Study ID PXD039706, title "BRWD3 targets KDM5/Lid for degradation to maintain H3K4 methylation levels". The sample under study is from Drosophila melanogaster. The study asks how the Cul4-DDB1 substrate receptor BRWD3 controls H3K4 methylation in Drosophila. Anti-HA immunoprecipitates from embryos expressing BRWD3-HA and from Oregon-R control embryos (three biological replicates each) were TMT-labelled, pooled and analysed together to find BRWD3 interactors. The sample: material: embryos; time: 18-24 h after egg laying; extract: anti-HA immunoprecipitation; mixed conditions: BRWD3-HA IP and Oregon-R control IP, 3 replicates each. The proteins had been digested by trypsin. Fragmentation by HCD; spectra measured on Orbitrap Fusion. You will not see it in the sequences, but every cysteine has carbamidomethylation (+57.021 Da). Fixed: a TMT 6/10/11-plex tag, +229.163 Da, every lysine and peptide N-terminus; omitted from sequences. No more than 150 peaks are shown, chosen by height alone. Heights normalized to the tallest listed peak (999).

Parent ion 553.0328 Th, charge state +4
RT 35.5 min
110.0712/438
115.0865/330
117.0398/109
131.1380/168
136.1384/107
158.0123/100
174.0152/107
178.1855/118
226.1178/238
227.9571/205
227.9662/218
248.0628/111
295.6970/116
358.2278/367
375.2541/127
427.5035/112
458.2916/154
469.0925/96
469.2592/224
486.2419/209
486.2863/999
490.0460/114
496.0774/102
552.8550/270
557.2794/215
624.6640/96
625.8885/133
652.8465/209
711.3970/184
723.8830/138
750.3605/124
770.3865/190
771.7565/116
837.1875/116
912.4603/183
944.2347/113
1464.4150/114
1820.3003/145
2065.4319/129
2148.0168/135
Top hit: GAQPQVQGTHAAAAAANNM[Oxidation]R, 90%
Modifications: oxidation on M19 | Elemental formula: C87[13C]4H150N31[15N]O30S | Theoretical neutral mass: 2208.1021 Da | Error: +0.0 ppm | Cleavages seen: 5 of 19 | Source protein: Polyadenylate-binding protein (pAbp, P21187) | Organism: Drosophila melanogaster | Precursor neutral mass: 2208.102 Da | Stretches of unproven order: G1-A2, P4-Q5, V6-A11, A14-R20
Assigned peaks:
486.2863: b3
110.0712: imm. H
358.2278: b2
469.2592: b3-17
557.2794: y5-64
652.8465: b11^2+
486.2419: y4-64
770.3865: y8-64
711.3970: b5
912.4603: y10-64
131.1380: tag reporter
458.2916: a3
723.8830: b13^2+